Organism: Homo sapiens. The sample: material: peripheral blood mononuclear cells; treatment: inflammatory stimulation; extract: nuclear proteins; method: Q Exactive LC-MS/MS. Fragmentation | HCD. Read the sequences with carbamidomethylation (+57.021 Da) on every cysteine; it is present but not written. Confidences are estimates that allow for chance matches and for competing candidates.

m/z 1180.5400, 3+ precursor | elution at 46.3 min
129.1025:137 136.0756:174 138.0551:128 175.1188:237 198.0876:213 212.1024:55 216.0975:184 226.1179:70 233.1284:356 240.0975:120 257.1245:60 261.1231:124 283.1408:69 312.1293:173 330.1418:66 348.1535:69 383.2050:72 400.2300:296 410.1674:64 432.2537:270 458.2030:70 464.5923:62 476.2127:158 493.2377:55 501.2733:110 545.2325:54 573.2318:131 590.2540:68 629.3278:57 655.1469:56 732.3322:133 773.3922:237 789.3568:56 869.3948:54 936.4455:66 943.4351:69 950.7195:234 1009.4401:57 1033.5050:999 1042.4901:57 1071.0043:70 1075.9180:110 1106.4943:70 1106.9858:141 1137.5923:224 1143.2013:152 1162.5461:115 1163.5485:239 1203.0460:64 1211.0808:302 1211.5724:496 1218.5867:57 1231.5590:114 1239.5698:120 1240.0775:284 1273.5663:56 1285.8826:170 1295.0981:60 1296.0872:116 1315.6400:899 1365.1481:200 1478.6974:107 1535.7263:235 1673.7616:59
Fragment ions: y1 +R 175.12, y3 +PQ 400.23, y4 +T 501.27, y5 +Q 629.33, y7 +GS 773.39, y8 +Y 936.45, y9 +P 1033.51, y11 +GQ 1218.59, y12 +P 1315.64, y13 +Y 1478.70, y14 +G 1535.73, y19 2+ 1042.49, y20 2+ +G 1071.00, y23 2+ +PPS 1211.57, y24 2+ +G 1240.08, b3 +GGT 216.10, b4 +N 330.14, b6 +PY 590.25, y3-NH3 383.21, y23-NH3 2+ 1203.05, y24-NH3 2+ 1231.56, y25-H2O 2+ 1295.10, b3-H2O 198.09, b4-H2O 312.13, b5-NH3 410.17, b6-NH3 573.23, internal-NP 212.10, internal-PQ 226.12, internal-PY-CO 233.13, internal-QQ 257.12, internal-PY 261.12, internal-QGP 283.14, internal-PYS 348.15, internal-TNPY 476.21, internal-PYSQQQ 732.33, imm(Y) 136.08
First choice: GGTNPYSQQQGPPSGPQQ[+0.9840]GHGYPGQPYGSQTPQR (tentative); or GGTNPYSQQQGPPSGPQ[+0.9840]QGHGYPGQPYGSQTPQR (speculative); or GGTNPYSQQQGPPSGPQQGHGYPGQPYGSQTPQR picked at isotope +1 (speculative)
Organism: Homo sapiens